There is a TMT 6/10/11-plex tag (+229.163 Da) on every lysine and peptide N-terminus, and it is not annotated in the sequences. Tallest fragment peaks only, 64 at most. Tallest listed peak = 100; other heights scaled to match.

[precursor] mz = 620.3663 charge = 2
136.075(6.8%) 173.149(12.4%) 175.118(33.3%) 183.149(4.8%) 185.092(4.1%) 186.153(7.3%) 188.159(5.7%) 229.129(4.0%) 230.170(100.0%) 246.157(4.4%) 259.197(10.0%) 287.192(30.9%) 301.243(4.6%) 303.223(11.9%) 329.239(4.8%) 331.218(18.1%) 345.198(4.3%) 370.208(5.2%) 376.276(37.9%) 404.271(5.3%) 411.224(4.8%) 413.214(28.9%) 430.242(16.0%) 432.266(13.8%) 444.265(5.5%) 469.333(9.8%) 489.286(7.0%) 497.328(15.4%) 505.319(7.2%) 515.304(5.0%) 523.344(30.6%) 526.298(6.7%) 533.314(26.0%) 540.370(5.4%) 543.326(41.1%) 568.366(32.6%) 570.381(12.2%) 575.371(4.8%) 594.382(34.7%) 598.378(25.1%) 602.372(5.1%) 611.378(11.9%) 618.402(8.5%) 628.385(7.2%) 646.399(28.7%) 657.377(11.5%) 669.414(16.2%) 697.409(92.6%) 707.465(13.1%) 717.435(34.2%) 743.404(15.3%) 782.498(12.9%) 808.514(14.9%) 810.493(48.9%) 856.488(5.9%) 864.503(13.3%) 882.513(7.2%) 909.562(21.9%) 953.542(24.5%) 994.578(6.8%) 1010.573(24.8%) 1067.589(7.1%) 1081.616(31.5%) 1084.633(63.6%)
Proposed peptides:
* GPLAELPSAR (confidence 0.99)
PTMs: only the fixed ones
Explained intensity: 48%
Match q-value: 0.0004
Fragment ions:
  175.12 y1+
  229.13 y2-NH3+
  230.17 whole tag
  246.16 y2+
  259.20 a1+
  287.19 b1+
  411.22 int. PLAE
  413.21 y4-NH3+
  430.24 y4+
  469.33 a3+
  497.33 b3+
  526.30 y5-NH3+
  540.37 a4+
  543.33 y5+
  568.37 b4+
  669.41 a5+
  697.41 b5+
  743.40 y7+
  782.50 a6+
  810.49 b6+
  856.49 y8+
  953.54 y9+
  994.58 b8+

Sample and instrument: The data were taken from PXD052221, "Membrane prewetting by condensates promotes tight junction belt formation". Species: Canis lupus familiaris. Cleavage enzyme: trypsin. Note that the instrument was Orbitrap Fusion Lumos.